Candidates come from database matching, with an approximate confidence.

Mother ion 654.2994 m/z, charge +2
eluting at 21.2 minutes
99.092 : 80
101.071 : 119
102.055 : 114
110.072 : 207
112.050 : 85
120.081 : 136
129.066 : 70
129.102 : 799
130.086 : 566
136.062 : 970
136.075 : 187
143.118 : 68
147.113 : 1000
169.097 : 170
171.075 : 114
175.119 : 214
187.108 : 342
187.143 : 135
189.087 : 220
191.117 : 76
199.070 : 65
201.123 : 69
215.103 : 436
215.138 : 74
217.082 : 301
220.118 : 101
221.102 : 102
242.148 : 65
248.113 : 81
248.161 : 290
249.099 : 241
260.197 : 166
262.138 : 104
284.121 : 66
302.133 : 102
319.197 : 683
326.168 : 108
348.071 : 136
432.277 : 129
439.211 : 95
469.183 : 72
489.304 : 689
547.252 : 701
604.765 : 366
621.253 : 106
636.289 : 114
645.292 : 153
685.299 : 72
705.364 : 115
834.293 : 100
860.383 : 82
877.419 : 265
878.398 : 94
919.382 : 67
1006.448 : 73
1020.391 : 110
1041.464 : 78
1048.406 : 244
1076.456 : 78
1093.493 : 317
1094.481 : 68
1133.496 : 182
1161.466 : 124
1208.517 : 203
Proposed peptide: VDSEGDRC[Carbamidomethyl]Q[Deamidated]LK - near certain, 99%
Modifications: carbamidomethylation on C8 and deamidation on Q9
Calculated mass: 1306.5823 Da
Mass error: +1.5 ppm
Precursor neutral mass: 1306.584 Da
Explained peaks:
102.055,imm(E)
129.102,y1-18
130.086,y1-17
147.113,y1
187.108,a2
189.087,int SE-28
199.070,int SE-18
215.103,b2
217.082,int SE
260.197,y2
284.121,b3-18
302.133,b3
439.211,y7^2
547.252,y9^2
604.765,y10^2
645.292,parent-18^2
705.364,y5
860.383,y7-17
877.419,y7
1006.448,y8
1048.406,b9
1076.456,y9-17
1093.493,y9
1161.466,b10
1208.517,y10

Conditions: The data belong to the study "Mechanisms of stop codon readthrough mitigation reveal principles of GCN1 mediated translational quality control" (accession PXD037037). The study covers Caenorhabditis elegans and Homo sapiens. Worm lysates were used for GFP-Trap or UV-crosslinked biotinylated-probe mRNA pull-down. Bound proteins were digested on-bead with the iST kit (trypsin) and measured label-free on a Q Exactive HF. The proteins were cleaved with trypsin. Measured on Q Exactive HF (HCD).